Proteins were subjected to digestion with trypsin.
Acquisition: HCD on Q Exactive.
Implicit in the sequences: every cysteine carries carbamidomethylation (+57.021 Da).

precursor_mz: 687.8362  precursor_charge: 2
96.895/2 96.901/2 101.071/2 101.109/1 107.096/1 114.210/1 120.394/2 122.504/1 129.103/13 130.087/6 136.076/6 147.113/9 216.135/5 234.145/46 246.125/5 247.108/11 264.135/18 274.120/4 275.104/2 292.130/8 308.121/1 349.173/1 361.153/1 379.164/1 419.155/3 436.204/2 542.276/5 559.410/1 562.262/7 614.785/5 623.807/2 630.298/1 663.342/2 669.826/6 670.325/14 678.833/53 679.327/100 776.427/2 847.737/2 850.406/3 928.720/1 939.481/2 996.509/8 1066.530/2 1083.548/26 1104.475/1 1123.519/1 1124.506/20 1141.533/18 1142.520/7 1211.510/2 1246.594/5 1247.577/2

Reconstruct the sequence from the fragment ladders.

The precursor, m/z 687.8362 with charge state 2+, has neutral mass 1373.658 Da.

y series, reading in from the C-terminus, initial value water plus a proton (19.018):
y1 147.113: +128.095 = K
y2 234.145: +87.032 = S
y3 349.173: +115.028 = D
y4 436.204: +87.031 = S
y6 663.342: +227.138 = perhaps A + R, or L/I + N, or Q + V (order unknown)
y7 776.427: +113.085 = L/I
y9 996.509: +220.082 = perhaps G + Y (order unknown)
y10 1083.548: +87.039 = S
y11 1246.594: +163.046 = Y
Delta (MH+ - last y): 128.07 = Q

Reading the b ions from the N-terminus, with a proton (1.007) as the start:
b2 292.130: +291.123 = perhaps Q + Y (order unknown)
b3 379.164: +87.034 = S
b(n) 939.481: +560.317 = a gap (residues unknown)
b(n) 1141.533: +202.052 = perhaps D + S (order unknown)
Remainder from the last b ion to MH+ minus water: 215.12 = perhaps K + S (order unknown)

Sequence with mass gaps: QYS<220.082>L<227.138>SDSK. Each L may be isoleucine.

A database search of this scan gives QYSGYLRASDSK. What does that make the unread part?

220.082 = GY (calculated 220.085)
227.138 = RA (calculated 227.138)
Peptide mass: 1373.658 Da (calculated).

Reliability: 99%
Explained peaks: 679.327 = precursor-NH3++, 678.833 = precursor-H2O++, 234.145 = y2, 1083.548 = y10, 1124.506 = b10-NH3, 264.135 = a2, 1141.533 = b10, 129.103 = y1-H2O, 147.113 = y1, 292.130 = b2, 996.509 = y9, 562.262 = b10-H2O++, 136.076 = Imm-Y, 130.087 = y1-NH3, 614.785 = b11++, 542.276 = y10++, 1246.594 = y11, 216.135 = y2-H2O, 274.120 = b2-H2O, 419.155 = b4-NH3, 776.427 = y7, 663.342 = y6, 939.481 = b8, 623.807 = y11++, 275.104 = b2-NH3, 436.204 = y4, 1066.530 = y10-NH3, 101.071 = a1, 1123.519 = b10-H2O, 101.109 = Imm-K, 379.164 = b3, 361.153 = b3-H2O, 349.173 = y3